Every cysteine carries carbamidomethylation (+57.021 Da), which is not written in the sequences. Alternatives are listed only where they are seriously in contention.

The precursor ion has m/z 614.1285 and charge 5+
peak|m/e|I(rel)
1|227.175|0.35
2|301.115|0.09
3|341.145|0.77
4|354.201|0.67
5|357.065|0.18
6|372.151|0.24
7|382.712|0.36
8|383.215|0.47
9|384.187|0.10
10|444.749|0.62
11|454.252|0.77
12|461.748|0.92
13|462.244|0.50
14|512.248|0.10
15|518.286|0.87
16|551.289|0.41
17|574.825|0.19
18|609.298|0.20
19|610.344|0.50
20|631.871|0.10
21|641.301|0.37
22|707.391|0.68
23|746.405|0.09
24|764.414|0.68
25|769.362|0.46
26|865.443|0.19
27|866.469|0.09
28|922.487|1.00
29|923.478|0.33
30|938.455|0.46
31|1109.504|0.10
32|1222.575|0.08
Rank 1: GAPTGQWAPQDLLAGQDVLLLGTGPGVAAHR
Confidence in the match: good, 90%
Modified residues: none
Molecular formula: C136H216N40O41
Theoretical neutral mass: 3065.6047 Da
Mass error: +0.5 ppm
Explained intensity: 76%
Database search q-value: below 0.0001
Source protein: Aldolase/synthase (PP_1791, Q88LY5)
Position in protein: 335-365
Taxon: Pseudomonas putida
Fragment assignments: 383.22 y3; 454.25 y4; 610.34 y6; 707.39 y7; 354.20 y7++; 764.41 y8; 382.71 y8++; 922.49 y10; 461.75 y10++; 518.29 y11++; 574.83 y12++; 866.47 y18++; 384.19 b5; 512.25 b6; 769.36 b8; 1109.50 b11; 1222.58 b12; 227.18 internal-LL; 301.12 internal-GQD; 341.15 internal-PQD; 372.15 internal-AGQD; 641.30 internal-PTGQWA

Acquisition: Taxonomy: Pseudomonas putida KT2440. Sample details: strain: PaW85 (KT2440 isogenic); material: whole cells; genotype: rluA deletion; medium: M9 glucose + casamino acids; time: mid-log phase. enzyme=trypsin. Which instrument? LTQ Orbitrap XL.